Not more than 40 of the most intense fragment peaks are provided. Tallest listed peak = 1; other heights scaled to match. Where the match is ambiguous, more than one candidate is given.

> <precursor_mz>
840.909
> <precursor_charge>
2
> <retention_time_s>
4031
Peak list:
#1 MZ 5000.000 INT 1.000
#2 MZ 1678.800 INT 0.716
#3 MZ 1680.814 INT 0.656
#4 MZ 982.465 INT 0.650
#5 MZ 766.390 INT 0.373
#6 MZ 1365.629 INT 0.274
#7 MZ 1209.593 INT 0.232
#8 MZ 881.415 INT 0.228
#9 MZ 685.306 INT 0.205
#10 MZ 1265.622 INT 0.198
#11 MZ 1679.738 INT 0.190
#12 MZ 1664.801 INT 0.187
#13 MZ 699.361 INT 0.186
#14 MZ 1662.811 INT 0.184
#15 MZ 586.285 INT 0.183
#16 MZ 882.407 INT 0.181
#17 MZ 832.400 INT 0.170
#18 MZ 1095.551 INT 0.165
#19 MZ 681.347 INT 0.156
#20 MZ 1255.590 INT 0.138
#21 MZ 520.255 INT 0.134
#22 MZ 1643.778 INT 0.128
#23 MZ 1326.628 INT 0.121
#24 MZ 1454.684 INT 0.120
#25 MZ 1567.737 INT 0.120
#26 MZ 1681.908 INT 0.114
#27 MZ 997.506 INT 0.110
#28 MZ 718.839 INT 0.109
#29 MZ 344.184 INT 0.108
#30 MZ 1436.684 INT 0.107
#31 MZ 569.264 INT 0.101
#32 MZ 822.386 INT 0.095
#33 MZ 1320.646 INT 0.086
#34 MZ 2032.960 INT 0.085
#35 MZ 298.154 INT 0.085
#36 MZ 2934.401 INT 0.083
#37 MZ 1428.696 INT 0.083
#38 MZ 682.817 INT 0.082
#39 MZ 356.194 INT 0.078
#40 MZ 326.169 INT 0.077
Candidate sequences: {"LTEQNITDFVNC[Carbamidomethyl]VK": "90%"}
Calculated mass: 1679.8189 Da; Explained intensity: 35%; Cleavages seen: 8 of 13; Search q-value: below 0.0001; Observed mass: 1679.803 Da
Peak identities: 520.255 -> y4; 766.390 -> y6; 881.415 -> y7; 982.465 -> y8; 1095.551 -> y9; 1209.593 -> y10; 1567.737 -> y13; 344.184 -> b3; 586.285 -> b5; 699.361 -> b6; 326.169 -> b3-H2O; 569.264 -> b5-NH3; 681.347 -> b6-H2O; 832.400 -> p-NH3^2
Further peaks fit a co-eluting peptide: NIQAEEMVEFSSGLK, 2+, precursor 841.41. Ions: 356.194 -> b3; 997.506 -> y9; 1255.590 -> y11; 1326.628 -> y12; 1454.684 -> y13

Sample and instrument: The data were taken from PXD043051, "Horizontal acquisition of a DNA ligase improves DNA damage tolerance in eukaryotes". In terms of species, the sample is from Adineta vaga. Recorded for this sample: material: whole animal soluble protein extract. Cleaved with trypsin. Recorded on timsTOF Pro.